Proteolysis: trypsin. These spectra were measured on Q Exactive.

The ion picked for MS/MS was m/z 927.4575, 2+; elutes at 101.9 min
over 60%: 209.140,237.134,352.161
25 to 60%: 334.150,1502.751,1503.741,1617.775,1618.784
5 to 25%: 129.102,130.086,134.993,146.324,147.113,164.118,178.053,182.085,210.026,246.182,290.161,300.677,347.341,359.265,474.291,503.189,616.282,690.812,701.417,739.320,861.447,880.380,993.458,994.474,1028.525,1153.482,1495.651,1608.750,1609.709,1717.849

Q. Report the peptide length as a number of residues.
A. Length: 16 residues.

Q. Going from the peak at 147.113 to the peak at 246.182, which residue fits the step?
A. Spacing 99.069 -> valine (V), residue mass 99.068.

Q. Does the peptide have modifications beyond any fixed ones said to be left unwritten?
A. Yes, the peptide is modified: carbamidomethylation on C10.

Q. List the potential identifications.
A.
1. HVDPSTNELC(+57.02)NLDLVK (prob. 99%)

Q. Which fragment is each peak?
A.
147.11	y1
246.18	y2
359.27	y3
474.29	y4
701.42	y6
861.45	y7
1502.75	y13
1617.78	y14
237.13	b2
352.16	b3
880.38	b8
993.46	b9
1153.48	b10
690.81	b12 2+
1495.65	b13
129.10	y1-H2O
130.09	y1-NH3
334.15	b3-H2O
739.32	b13-H2O 2+
209.14	a2
503.19	internal-C(+57.02)NLD
1503.74	y13 iso1
1618.78	y14 iso1

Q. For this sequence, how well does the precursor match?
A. m/z (calc) = 927.4567; error = +0.8 ppm.

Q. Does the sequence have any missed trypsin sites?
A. No.

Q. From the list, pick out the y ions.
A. y1, y2, y3, y4, y6, y7, y13 and y14.

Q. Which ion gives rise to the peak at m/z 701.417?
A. What appears at m/z 701.417 is y6, namely the last 6 residues (NLDLVK), charge 1+.